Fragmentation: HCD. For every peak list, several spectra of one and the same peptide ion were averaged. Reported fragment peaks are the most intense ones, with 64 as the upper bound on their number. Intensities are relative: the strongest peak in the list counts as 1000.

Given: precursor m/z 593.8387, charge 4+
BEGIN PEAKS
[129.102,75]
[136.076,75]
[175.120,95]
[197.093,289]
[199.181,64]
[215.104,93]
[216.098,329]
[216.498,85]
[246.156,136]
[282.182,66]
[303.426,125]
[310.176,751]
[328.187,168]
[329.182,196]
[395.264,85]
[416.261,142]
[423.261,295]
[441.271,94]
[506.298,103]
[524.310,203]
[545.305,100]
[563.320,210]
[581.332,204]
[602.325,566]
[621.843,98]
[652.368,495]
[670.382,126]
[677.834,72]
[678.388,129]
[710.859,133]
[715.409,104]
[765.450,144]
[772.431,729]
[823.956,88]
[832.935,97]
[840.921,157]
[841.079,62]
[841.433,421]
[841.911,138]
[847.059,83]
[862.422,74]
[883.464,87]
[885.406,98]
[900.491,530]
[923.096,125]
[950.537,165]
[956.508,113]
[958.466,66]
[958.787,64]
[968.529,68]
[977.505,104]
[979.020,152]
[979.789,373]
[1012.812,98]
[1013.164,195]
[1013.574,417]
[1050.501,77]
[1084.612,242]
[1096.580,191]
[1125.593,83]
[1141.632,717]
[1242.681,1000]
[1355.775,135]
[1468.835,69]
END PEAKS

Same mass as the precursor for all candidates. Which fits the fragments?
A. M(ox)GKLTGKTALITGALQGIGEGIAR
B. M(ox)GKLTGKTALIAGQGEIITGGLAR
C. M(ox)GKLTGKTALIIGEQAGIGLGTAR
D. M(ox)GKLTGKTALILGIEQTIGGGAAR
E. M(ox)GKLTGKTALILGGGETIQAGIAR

A
Count the b and y ions that match: 16 for A, 11 for B, 10 for C, 8 for D and 11 for E.

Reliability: very high, 99%
Peak assignments:
1242.681 → y_13+
772.431 → y_8+
1141.632 → y_12+
602.325 → y_6+
900.491 → y_9+
1013.574 → y_10+
1084.612 → y_11+
416.261 → y_4+
246.156 → y_2+
1355.775 → y_14+
678.388 → y_14++
715.409 → y_7+
545.305 → y_5+
621.843 → y_13++
175.120 → y_1+
883.464 → y_9-NH3+
1468.835 → y_15+